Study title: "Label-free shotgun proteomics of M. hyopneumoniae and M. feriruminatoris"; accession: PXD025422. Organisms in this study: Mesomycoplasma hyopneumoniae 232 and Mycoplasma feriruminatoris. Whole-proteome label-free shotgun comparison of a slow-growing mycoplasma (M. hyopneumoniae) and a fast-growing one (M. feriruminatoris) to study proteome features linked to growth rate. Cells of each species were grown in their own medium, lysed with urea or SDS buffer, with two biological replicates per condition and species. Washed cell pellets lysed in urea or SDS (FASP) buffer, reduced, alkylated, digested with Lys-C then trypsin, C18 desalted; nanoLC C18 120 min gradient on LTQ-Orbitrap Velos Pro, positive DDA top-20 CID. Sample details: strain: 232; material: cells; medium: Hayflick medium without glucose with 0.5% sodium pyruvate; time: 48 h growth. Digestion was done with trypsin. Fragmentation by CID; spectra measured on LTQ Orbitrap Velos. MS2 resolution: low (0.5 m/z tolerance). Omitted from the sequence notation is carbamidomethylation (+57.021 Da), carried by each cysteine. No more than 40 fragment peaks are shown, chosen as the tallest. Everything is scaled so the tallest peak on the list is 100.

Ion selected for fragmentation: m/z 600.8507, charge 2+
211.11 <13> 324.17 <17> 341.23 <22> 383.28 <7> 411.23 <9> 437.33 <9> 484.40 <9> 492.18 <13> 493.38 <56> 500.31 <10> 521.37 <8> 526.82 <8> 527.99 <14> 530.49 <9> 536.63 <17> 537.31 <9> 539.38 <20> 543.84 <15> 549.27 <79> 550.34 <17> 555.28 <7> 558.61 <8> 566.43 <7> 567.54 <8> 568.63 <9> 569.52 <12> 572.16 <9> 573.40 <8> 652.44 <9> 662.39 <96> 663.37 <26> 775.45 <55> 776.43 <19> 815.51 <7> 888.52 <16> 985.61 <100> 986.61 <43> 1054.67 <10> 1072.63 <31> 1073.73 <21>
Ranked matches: {"KSPLIIGTSER": "very high, 99%"}
Modified residues: none | Error: -0.4 ppm | Explained intensity: 75% | Backbone bonds with an ion: 7 of 10 | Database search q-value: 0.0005 | From protein: Fructose-bisphosphate aldolase (fba, Q602D6) | Location: 42-52 | Residues whose order the peaks leave open: T8-R11
Ion assignments:
985.61 → y9
662.39 → y6
549.27 → y5
493.38 → y9++
775.45 → y7
986.61 → y9 isotope
1072.63 → y10
663.37 → y6 isotope
1073.73 → y10 isotope
539.38 → b5
776.43 → y7 isotope
550.34 → y5 isotope
888.52 → y8
527.99 → y10-H2O++
492.18 → y4
1054.67 → y10-H2O
652.44 → b6
484.40 → y9-H2O++
521.37 → b5-H2O